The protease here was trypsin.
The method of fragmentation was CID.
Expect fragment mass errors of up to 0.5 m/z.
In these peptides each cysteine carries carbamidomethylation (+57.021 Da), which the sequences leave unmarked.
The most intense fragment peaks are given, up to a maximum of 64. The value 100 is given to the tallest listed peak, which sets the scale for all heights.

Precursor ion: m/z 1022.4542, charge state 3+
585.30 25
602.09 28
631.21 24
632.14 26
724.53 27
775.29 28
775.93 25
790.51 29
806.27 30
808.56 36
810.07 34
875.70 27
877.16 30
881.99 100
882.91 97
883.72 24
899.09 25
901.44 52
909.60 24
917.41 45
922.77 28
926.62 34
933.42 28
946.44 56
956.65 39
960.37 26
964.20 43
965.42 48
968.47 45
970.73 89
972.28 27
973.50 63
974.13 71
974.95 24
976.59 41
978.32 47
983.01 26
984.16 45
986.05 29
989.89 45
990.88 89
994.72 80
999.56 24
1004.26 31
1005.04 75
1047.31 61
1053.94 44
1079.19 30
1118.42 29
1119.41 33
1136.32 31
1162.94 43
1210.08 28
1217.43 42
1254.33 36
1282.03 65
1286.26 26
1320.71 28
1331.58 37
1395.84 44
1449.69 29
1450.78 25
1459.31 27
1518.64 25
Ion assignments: y6 (631.21) | y18²⁺ (901.44) | y9 (960.37) | y19²⁺ (965.42) | b20²⁺ (1053.94) | y11 or b10-H2O (1118.42) | b10 (1136.32) | b25²⁺ (1282.03) | b26²⁺ (1331.58) | b13 (1449.69) | b13+i (1450.78)
Sequences that fit:
#1 ETPWHGQGQDQGQGPSQESAAEQ(+0.98)GAVEKQ (50%)
#2 ETPWHGQGQDQGQGPSQESAAEQGAVEKQ(+0.98) (10%)
#3 ETPWHGQGQDQGQGPSQ(+0.98)ESAAEQGAVEKQ (10%)
#4 ETPWHGQGQDQGQ(+0.98)GPSQESAAEQGAVEKQ (10%)
#5 none of these (20%)
Localization is not certain.
Measured neutral mass: 3064.341 Da